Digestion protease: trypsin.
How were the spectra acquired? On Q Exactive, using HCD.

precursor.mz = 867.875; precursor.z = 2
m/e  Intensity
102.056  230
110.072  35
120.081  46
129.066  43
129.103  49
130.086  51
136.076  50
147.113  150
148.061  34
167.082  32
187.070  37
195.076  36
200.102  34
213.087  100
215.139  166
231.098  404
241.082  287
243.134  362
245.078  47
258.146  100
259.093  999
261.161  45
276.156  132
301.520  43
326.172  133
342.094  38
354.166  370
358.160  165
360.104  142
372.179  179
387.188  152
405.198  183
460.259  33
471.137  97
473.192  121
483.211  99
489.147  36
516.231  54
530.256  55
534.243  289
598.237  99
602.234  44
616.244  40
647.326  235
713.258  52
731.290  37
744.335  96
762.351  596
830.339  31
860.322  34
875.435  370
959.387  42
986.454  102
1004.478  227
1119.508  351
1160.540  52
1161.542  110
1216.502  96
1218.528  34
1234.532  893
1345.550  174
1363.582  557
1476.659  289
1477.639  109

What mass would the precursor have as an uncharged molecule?
1733.735 Da, calculated as (m/z − 1.00728) × 2.

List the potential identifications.
1. EELEDDEIDLEEEK | 99%

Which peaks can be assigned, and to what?
259.093 -> b2, 1234.532 -> y10, 762.351 -> y6, 1363.582 -> y11, 231.098 -> a2, 875.435 -> y7, 354.166 -> b3-H2O, 243.134 -> internal EL, 1119.508 -> y9, 534.243 -> y4, 1476.659 -> y12, 241.082 -> b2-H2O, 647.326 -> y5, 102.056 -> a1, 1004.478 -> y8, 405.198 -> y3, 372.179 -> b3, 215.139 -> internal EL-CO, 358.160 -> internal LED, 387.188 -> y3-H2O, 147.113 -> y1, 360.104 -> internal EDD, 276.156 -> y2, 473.192 -> internal LEDD, 258.146 -> y2-H2O, 483.211 -> b4-H2O, 598.237 -> b5-H2O, 744.335 -> y6-H2O, 516.231 -> y4-H2O, 713.258 -> b6-H2O, 130.086 -> y1-NH3, 129.103 -> y1-H2O, 245.078 -> internal ED, 616.244 -> b5, 342.094 -> internal EDD-H2O, 489.147 -> internal EDDE, 860.322 -> b7

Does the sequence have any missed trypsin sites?
It has none.

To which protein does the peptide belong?
Calmegin (CLGN, A0A8V0XWB1, Gallus gallus), residues 544 to 557.